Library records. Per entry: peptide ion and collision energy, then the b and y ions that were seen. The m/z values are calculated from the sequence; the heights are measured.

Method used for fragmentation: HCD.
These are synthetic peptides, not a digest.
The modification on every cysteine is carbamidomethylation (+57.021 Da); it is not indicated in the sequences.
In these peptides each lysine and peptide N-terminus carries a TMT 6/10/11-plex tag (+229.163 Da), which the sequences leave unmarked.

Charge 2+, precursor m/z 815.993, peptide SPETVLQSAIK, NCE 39
mz = 317.202 I = 100 annotation = b1
mz = 376.276 I = 87 annotation = y1
mz = 414.255 I = 1 annotation = b2
mz = 489.360 I = 31 annotation = y2
mz = 543.298 I = 25 annotation = b3
mz = 560.397 I = 22 annotation = y3
mz = 644.345 I = 35 annotation = b4
mz = 647.429 I = 37 annotation = y4
mz = 657.895 I = 1 annotation = y10(2+)
mz = 743.414 I = 31 annotation = b5
mz = 775.488 I = 19 annotation = y5
mz = 856.498 I = 16 annotation = b6
mz = 888.572 I = 19 annotation = y6
mz = 984.556 I = 10 annotation = b7
mz = 987.640 I = 5 annotation = y7
mz = 1071.588 I = 6 annotation = b8
mz = 1088.688 I = 5 annotation = y8
mz = 1142.625 I = 5 annotation = b9
mz = 1217.730 I = 1 annotation = y9
mz = 1255.710 I = 3 annotation = b10
mz = 1314.783 I = 9 annotation = y10

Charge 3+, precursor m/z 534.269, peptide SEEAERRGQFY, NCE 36
mz = 182.081 I = 71 annotation = y1
mz = 317.202 I = 14 annotation = b1
mz = 329.150 I = 34 annotation = y2
mz = 413.720 I = 86 annotation = y6(2+)
mz = 446.245 I = 84 annotation = b2
mz = 466.238 I = 12 annotation = b6(2+)
mz = 478.241 I = 3 annotation = y7(2+)
mz = 513.759 I = 78 annotation = y8(2+)
mz = 544.288 I = 7 annotation = b7(2+)
mz = 572.799 I = 64 annotation = b8(2+)
mz = 575.287 I = 100 annotation = b3
mz = 578.281 I = 36 annotation = y9(2+)
mz = 636.828 I = 5 annotation = b9(2+)
mz = 642.802 I = 12 annotation = y10(2+)
mz = 646.325 I = 33 annotation = b4
mz = 670.331 I = 14 annotation = y5
mz = 775.367 I = 33 annotation = b5
mz = 826.432 I = 3 annotation = y6

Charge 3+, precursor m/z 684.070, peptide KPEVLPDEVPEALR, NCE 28
mz = 294.218 I = 1 annotation = b1(2+)
mz = 407.265 I = 2 annotation = b3(2+)
mz = 456.800 I = 2 annotation = b4(2+)
mz = 513.342 I = 7 annotation = b5(2+)
mz = 585.336 I = 1 annotation = y5
mz = 619.381 I = 2 annotation = b7(2+)
mz = 684.404 I = 100 annotation = y6
mz = 733.437 I = 2 annotation = b9(2+)
mz = 1025.526 I = 2 annotation = y9

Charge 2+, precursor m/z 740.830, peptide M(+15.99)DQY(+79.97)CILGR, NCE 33
mz = 175.119 I = 80 annotation = y1
mz = 232.140 I = 100 annotation = y2
mz = 345.224 I = 50 annotation = y3
mz = 377.206 I = 27 annotation = b1
mz = 458.309 I = 16 annotation = y4
mz = 492.233 I = 45 annotation = b2
mz = 618.339 I = 14 annotation = y5
mz = 620.291 I = 11 annotation = b3
mz = 861.369 I = 11 annotation = y6
mz = 863.321 I = 12 annotation = b4
mz = 989.427 I = 54 annotation = y7
mz = 1023.351 I = 22 annotation = b5
mz = 1104.454 I = 43 annotation = y8
mz = 1136.436 I = 22 annotation = b6
mz = 1249.520 I = 15 annotation = b7
mz = 1306.541 I = 11 annotation = b8

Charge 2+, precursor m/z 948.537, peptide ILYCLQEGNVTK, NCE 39
mz = 343.254 I = 100 annotation = b1
mz = 376.276 I = 44 annotation = y1
mz = 456.338 I = 70 annotation = b2
mz = 477.323 I = 44 annotation = y2
mz = 576.392 I = 15 annotation = y3
mz = 619.402 I = 33 annotation = b3
mz = 690.435 I = 8 annotation = y4
mz = 747.456 I = 25 annotation = y5
mz = 779.432 I = 31 annotation = b4
mz = 876.499 I = 15 annotation = y6
mz = 892.516 I = 14 annotation = b5
mz = 1004.557 I = 8 annotation = y7
mz = 1020.575 I = 11 annotation = b6
mz = 1117.641 I = 6 annotation = y8
mz = 1149.618 I = 6 annotation = b7
mz = 1206.639 I = 2 annotation = b8
mz = 1277.672 I = 6 annotation = y9
mz = 1320.682 I = 5 annotation = b9
mz = 1419.750 I = 2 annotation = b10
mz = 1440.735 I = 3 annotation = y10
mz = 1553.819 I = 3 annotation = y11

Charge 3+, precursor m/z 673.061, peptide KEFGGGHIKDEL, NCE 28
mz = 294.218 I = 2 annotation = b1(2+)
mz = 358.739 I = 10 annotation = b2(2+)
mz = 432.273 I = 8 annotation = b3(2+)
mz = 460.784 I = 3 annotation = b4(2+)
mz = 489.295 I = 2 annotation = b5(2+)
mz = 492.290 I = 5 annotation = y6(2+)
mz = 517.805 I = 5 annotation = b6(2+)
mz = 520.801 I = 1 annotation = y7(2+)
mz = 549.311 I = 1 annotation = y8(2+)
mz = 577.822 I = 1 annotation = y9(2+)
mz = 586.335 I = 100 annotation = b7(2+)
mz = 642.877 I = 13 annotation = b8(2+)
mz = 651.356 I = 6 annotation = y10(2+)
mz = 715.878 I = 2 annotation = y11(2+)
mz = 716.471 I = 1 annotation = b2
mz = 733.429 I = 14 annotation = y4
mz = 846.513 I = 7 annotation = y5
mz = 920.561 I = 1 annotation = b4
mz = 977.582 I = 1 annotation = b5
mz = 983.572 I = 2 annotation = y6
mz = 1034.604 I = 2 annotation = b6
mz = 1154.637 I = 2 annotation = y9

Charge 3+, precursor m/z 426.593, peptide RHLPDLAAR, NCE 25
mz = 175.119 I = 33 annotation = y1
mz = 193.639 I = 6 annotation = b1(2+)
mz = 246.156 I = 3 annotation = y2
mz = 262.169 I = 11 annotation = b2(2+)
mz = 317.193 I = 4 annotation = y3
mz = 318.711 I = 21 annotation = b3(2+)
mz = 321.682 I = 32 annotation = y6(2+)
mz = 367.237 I = 4 annotation = b4(2+)
mz = 378.224 I = 3 annotation = y7(2+)
mz = 386.271 I = 8 annotation = b1
mz = 424.751 I = 100 annotation = b5(2+)
mz = 430.277 I = 50 annotation = y4
mz = 446.754 I = 7 annotation = y8(2+)
mz = 481.293 I = 14 annotation = b6(2+)
mz = 516.811 I = 32 annotation = b7(2+)
mz = 523.330 I = 3 annotation = b2
mz = 545.304 I = 11 annotation = y5
mz = 552.330 I = 31 annotation = b8(2+)
mz = 636.414 I = 5 annotation = b3
mz = 642.357 I = 47 annotation = y6
mz = 755.441 I = 5 annotation = y7
mz = 892.500 I = 3 annotation = y8

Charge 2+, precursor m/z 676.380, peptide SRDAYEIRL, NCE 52
mz = 132.102 I = 5 annotation = y1
mz = 288.203 I = 100 annotation = y2
mz = 317.202 I = 12 annotation = b1
mz = 330.187 I = 7 annotation = b4(2+)
mz = 401.287 I = 25 annotation = y3
mz = 411.719 I = 6 annotation = b5(2+)
mz = 473.303 I = 14 annotation = b2
mz = 476.240 I = 11 annotation = b6(2+)
mz = 588.330 I = 14 annotation = b3
mz = 659.367 I = 5 annotation = b4
mz = 764.430 I = 10 annotation = y6
mz = 822.431 I = 6 annotation = b5
mz = 951.473 I = 7 annotation = b6

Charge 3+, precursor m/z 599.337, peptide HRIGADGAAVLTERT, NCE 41
mz = 120.066 I = 6 annotation = y1
mz = 262.169 I = 14 annotation = b2(2+)
mz = 276.167 I = 22 annotation = y2
mz = 367.229 I = 7 annotation = b1
mz = 382.740 I = 5 annotation = b5(2+)
mz = 405.209 I = 8 annotation = y3
mz = 440.254 I = 100 annotation = b6(2+)
mz = 468.764 I = 15 annotation = b7(2+)
mz = 504.283 I = 34 annotation = b8(2+)
mz = 506.257 I = 12 annotation = y4
mz = 539.801 I = 79 annotation = b9(2+)
mz = 589.336 I = 52 annotation = b10(2+)
mz = 619.341 I = 33 annotation = y5
mz = 645.878 I = 16 annotation = b11(2+)
mz = 696.401 I = 3 annotation = b12(2+)
mz = 715.392 I = 3 annotation = y14(2+)
mz = 718.409 I = 16 annotation = y6
mz = 760.923 I = 6 annotation = b13(2+)
mz = 789.446 I = 17 annotation = y7
mz = 860.484 I = 4 annotation = y8
mz = 879.500 I = 6 annotation = b6
mz = 917.505 I = 34 annotation = y9
mz = 1007.558 I = 3 annotation = b8
mz = 1032.532 I = 5 annotation = y10
mz = 1078.595 I = 9 annotation = b9
mz = 1160.591 I = 7 annotation = y12
mz = 1177.664 I = 3 annotation = b10
mz = 1273.675 I = 5 annotation = y13